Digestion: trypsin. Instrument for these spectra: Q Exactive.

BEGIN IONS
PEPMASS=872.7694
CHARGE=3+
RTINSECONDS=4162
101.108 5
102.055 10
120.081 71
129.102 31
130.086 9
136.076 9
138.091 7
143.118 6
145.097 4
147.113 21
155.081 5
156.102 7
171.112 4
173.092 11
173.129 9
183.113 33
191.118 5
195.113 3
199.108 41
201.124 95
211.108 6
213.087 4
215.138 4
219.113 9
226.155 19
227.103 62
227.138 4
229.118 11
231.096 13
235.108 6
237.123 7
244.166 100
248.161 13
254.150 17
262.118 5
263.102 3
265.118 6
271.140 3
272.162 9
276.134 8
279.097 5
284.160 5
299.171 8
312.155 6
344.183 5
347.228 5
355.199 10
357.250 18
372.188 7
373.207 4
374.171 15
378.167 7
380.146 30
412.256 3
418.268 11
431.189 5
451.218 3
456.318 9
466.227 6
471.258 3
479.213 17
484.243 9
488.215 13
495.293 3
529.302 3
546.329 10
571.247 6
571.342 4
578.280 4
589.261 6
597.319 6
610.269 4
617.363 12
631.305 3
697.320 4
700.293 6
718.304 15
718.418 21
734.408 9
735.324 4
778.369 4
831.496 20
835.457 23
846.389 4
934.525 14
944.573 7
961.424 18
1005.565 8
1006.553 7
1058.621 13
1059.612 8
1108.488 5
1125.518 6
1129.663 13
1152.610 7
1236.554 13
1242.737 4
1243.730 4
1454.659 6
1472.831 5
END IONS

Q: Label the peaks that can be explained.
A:
147.113	y1
244.166	y2
357.250	y3
456.318	y4
571.342	y5
734.408	y6
835.457	y7
934.525	y8
1005.565	y9
229.118	b2
129.102	y1-H2O
130.086	y1-NH3
226.155	y2-H2O
227.138	y2-NH3
211.108	b2-H2O
102.055	a1
201.124	a2
374.171	internal PEF
378.167	internal YDV
380.146	internal TYD
479.213	internal VTYD
488.215	internal PEFN
589.261	internal PEFNT
718.304	internal PEFNTE
101.108	immonium K
120.081	immonium F
136.076	immonium Y

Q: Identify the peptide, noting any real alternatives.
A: EVPEFNTEKDFQFAVTYDVLPK, secure
Probably mixed in: ATVTELANLITAQAVTK [z=2] - b2 173.092, y2 248.161, b3 272.162, y3 347.228, b4 373.207, y4 418.268, y5 546.329, y6 617.363, y8 831.496, y9 944.573, y10 1058.621, y11 1129.663, y12 1242.737, y14 1472.831